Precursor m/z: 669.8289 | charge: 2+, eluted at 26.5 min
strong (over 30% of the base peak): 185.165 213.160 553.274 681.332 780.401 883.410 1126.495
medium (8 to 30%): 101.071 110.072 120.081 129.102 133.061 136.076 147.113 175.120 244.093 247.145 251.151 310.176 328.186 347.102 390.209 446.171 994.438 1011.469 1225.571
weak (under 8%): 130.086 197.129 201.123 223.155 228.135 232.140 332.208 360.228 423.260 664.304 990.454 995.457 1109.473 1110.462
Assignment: IVDQCVQYGTGR
Conf.: 99%
Modified residues: none
Precursor mass error: +2.6 ppm
Matched intensity: 79%
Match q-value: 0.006
Precursor neutral mass: 1337.643 Da
Residues the ladder does not order: G9-T10
Ion assignments:
m/z 101.071: immonium Q
m/z 136.076: immonium Y
m/z 175.120: y1
m/z 185.165: a2
m/z 213.160: b2
m/z 228.135: int. VQ
m/z 232.140: y2
m/z 244.093: int. DQ
m/z 310.176: b3-H2O
m/z 328.186: b3
m/z 347.102: int. DQC
m/z 390.209: y4
m/z 446.171: int. VDQC
m/z 553.274: y5
m/z 664.304: y6-NH3
m/z 681.332: y6
m/z 780.401: y7
m/z 883.410: y8
m/z 994.438: y9-NH3
m/z 1011.469: y9
m/z 1109.473: y10-NH3
m/z 1126.495: y10
m/z 1225.571: y11

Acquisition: Digestion: trypsin. Peptides were fragmented with HCD.